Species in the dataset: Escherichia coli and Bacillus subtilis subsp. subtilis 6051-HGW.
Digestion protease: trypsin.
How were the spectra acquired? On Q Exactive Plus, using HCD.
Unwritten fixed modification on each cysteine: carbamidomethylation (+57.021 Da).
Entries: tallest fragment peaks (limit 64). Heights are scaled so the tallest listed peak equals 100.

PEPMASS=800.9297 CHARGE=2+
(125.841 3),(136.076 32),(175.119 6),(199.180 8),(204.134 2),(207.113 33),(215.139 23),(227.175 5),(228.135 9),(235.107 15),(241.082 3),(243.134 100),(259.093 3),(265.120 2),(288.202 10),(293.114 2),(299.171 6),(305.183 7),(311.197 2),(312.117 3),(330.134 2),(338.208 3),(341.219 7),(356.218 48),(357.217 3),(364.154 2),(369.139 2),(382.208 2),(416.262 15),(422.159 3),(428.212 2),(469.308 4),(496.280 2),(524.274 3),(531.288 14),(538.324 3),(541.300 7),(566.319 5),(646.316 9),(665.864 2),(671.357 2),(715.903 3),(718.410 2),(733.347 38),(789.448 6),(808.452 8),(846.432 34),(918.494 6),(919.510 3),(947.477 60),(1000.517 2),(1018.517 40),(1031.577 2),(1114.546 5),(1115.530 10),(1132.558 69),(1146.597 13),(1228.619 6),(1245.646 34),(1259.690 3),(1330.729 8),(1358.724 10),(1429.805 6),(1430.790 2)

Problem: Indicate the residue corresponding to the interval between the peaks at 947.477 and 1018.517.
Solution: The residue matching the gap of 71.040 is alanine (A), residue mass 71.037.

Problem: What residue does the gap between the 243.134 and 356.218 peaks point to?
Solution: A gap of 113.084 fits leucine or isoleucine (L/I), residue mass 113.084.

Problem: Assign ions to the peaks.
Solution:
175.119: y_1
288.202: y_2
416.262: y_3
531.288: y_4
646.316: y_5
733.347: y_6
846.432: y_7
947.477: y_8
1018.517: y_9
1132.558: y_10
1245.646: y_11
1358.724: y_12
243.134: b_2
356.218: b_3
1114.546: y_10-H2O
1115.530: y_10-NH3
1228.619: y_11-NH3
671.357: y_12-NH3++
338.208: b_3-H2O
566.319: b_5-NH3
215.139: a_2
199.180: internal IL-CO
227.175: internal IL
228.135: internal LN
299.171: internal LNA
341.219: internal ILN

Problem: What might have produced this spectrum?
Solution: IEILNATLSDDQLR
Match probability: 99%
Probable second peptide in the scan: AYEEAGYSVVAIDLEAGKEVTGK [z=3] - y_2 204.134, b_2 235.107, y_3 305.183, y_7 718.410, y_8 789.448, y_9 918.494, y_10 1031.577, y_11 1146.597, y_12 1259.690, y_13 1330.729